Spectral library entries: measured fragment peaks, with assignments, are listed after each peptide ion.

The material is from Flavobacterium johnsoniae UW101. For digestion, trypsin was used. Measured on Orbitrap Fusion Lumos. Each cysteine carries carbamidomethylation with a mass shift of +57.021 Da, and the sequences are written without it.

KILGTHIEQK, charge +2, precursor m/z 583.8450
```
110.070 [2] H immonium
129.101 [97] y1-H2O
130.085 [5] y1-NH3
147.112 [10] y1
173.127 [3]
197.164 [29]
199.179 [2]
214.190 [5] a2
224.175 [7] b2-H2O
225.159 [5] b2-NH3
239.149 [2]
240.133 [4]
242.185 [9] b2
257.160 [10] y2-H2O
258.144 [14] y2-NH3
275.170 [12] y2
296.134 [5] internal GTH
327.275 [5] a3
337.259 [6] b3-H2O
355.269 [7] b3
369.176 [3]
381.223 [4]
386.202 [12] y3-H2O
404.212 [8] y3
409.218 [12] internal LGTH
446.765 [3] b8(2+)
461.230 [2]
463.257 [12] y8(2+)
494.307 [6]
504.292 [3]
508.248 [2] internal HIEQ
510.794 [4] b9(2+)
517.296 [12] y4
519.799 [4] y9(2+)
522.301 [20]
538.260 [8]
574.841 [6] p-H2O(2+)
575.336 [9] p-NH3(2+)
635.385 [5]
650.396 [7] b6
651.343 [15]
654.354 [13] y5
666.318 [6]
735.484 [4] a7
755.401 [9] y6
763.479 [9] b7
764.423 [3]
779.402 [12]
794.412 [4] y7-H2O
795.403 [4] y7-NH3
797.412 [4]
812.422 [42] y7
864.526 [2] a8
874.509 [3] b8-H2O
875.499 [3] b8-NH3
890.474 [2]
892.518 [17] b8
907.495 [10] y8-H2O
925.505 [100] y8
965.468 [2]
1002.565 [2] b9-H2O
1020.579 [10] b9
1038.588 [29] y9
1048.573 [2]
```
Confidence in the match: 99%

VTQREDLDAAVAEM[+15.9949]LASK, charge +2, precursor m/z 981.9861
```
171.111 [17] internal AV
172.323 [9]
181.818 [10]
200.963 [9]
201.086 [11] internal AE
234.143 [29] y2
286.815 [10]
305.181 [31] y3
418.263 [19] y4
463.217 [15]
514.753 [15] b9(2+)
550.269 [34] b10(2+)
600.305 [17]
701.373 [17]
729.350 [32] b6
819.428 [14]
842.434 [12] b7
844.843 [11]
941.481 [15]
949.989 [72] p-CH4SO(2+)
957.459 [71] b8
1028.499 [21] b9
1099.532 [100] b10
1145.705 [12]
1170.600 [32] a11
1171.621 [19]
1198.598 [39] b11
1245.913 [13]
1269.641 [30] b12
1370.678 [23] a13
1398.683 [39] b13
1749.509 [14]
1960.338 [14]
```
Confidence in the match: 99%

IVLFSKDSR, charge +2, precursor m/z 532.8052
```
110.071 [5]
116.070 [6]
120.080 [6] F immonium
129.101 [17]
130.085 [5]
136.075 [3]
145.060 [3]
147.112 [9]
157.133 [100]
171.112 [7]
175.118 [9] y1
185.128 [21]
185.164 [44] a2
191.117 [3]
199.107 [3]
201.122 [8]
210.122 [4]
213.159 [21] b2
229.117 [8]
233.164 [5]
240.097 [3]
240.133 [3]
257.159 [5]
258.144 [7]
260.086 [11]
262.150 [37] y2
272.123 [6]
275.170 [7]
276.133 [5]
300.155 [11]
326.243 [6] b3
330.128 [10]
343.160 [4]
370.188 [7] y6(2+)
377.176 [11] y3
387.201 [4]
422.238 [16]
426.730 [12] y7(2+)
457.286 [10]
458.186 [7]
476.263 [6] y8(2+)
514.297 [4]
524.761 [3]
547.294 [5]
550.296 [8]
589.281 [7]
592.302 [13] y5
605.255 [4]
615.836 [4]
666.858 [4]
676.338 [8]
693.353 [11]
702.362 [4]
714.885 [11]
739.369 [17] y6
753.391 [3]
764.388 [19]
779.345 [4]
836.467 [11]
839.399 [22]
852.452 [19] y7
862.394 [6]
879.415 [68]
949.548 [3]
```
Confidence in the match: 99%

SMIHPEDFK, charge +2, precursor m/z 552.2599
```
105.757 [5]
110.057 [4]
110.071 [52] H immonium
111.901 [4]
114.484 [4]
120.080 [22] F immonium
124.088 [4]
129.101 [48] y1-H2O
130.085 [19] y1-NH3
136.075 [9]
143.081 [18]
144.428 [5]
146.860 [5]
147.112 [37] y1
149.141 [5]
156.632 [7]
156.641 [5]
168.432 [6]
175.118 [13]
179.165 [5]
191.084 [31] a2
201.123 [11]
209.581 [5]
219.079 [41] b2
224.828 [6]
229.118 [6]
233.164 [10]
251.149 [17] internal IH
276.169 [11] y2-H2O
277.244 [7]
280.269 [6]
288.201 [12]
294.180 [97] y2
297.674 [6]
305.067 [6]
342.128 [27] internal PED
346.149 [8]
362.636 [8]
364.568 [7]
386.685 [16] y6(2+)
409.207 [8] y3
420.651 [7]
441.226 [19] a4
447.853 [7]
469.221 [42] b4
479.188 [12] internal HPED
489.196 [8] internal PEDF
538.250 [12] y4
539.857 [7]
635.301 [100] y5
754.348 [28] y6-H2O
755.341 [8]
772.360 [30] y6
810.342 [42] b7
829.407 [8]
885.442 [16] y7
```
Confidence in the match: 99%

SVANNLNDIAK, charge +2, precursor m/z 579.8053
```
110.070 [5]
114.090 [4]
129.101 [11] y1-H2O
130.085 [4] y1-NH3
133.060 [4]
136.075 [2]
141.065 [3]
147.112 [11] y1
159.112 [100] a2
169.060 [3]
169.133 [9]
186.087 [7] internal AN
187.107 [37] b2
197.128 [6]
200.138 [3] y2-H2O
201.122 [4] y2-NH3
218.149 [11] y2
228.133 [3] internal NL
229.092 [3] internal NN
229.117 [2] internal DI
230.076 [3] internal ND
240.133 [3] b3-H2O
244.092 [7]
258.144 [8] b3
276.154 [3]
283.103 [3]
300.129 [5] internal ANN
326.170 [6]
331.233 [6] y3
343.160 [6] internal LND
351.165 [2]
413.212 [3] internal ANNL
424.181 [2]
439.253 [3]
446.259 [7] y4
457.202 [4] internal NLND
469.730 [2]
502.249 [8]
542.289 [3] y5-H2O
544.273 [3]
554.218 [3]
560.301 [19] y5
570.285 [3]
608.227 [2]
608.269 [2]
625.256 [3]
642.281 [4]
657.353 [3]
673.385 [15] y6
687.328 [3]
738.339 [4]
755.362 [2]
770.405 [4] y7-NH3
787.427 [20] y7
802.352 [5]
884.443 [5] y8-NH3
899.479 [5]
901.469 [19] y8
912.435 [3]
915.435 [4]
955.480 [9] y9-NH3
963.475 [6]
972.505 [41] y9
983.473 [2]
```
Confidence in the match: 99%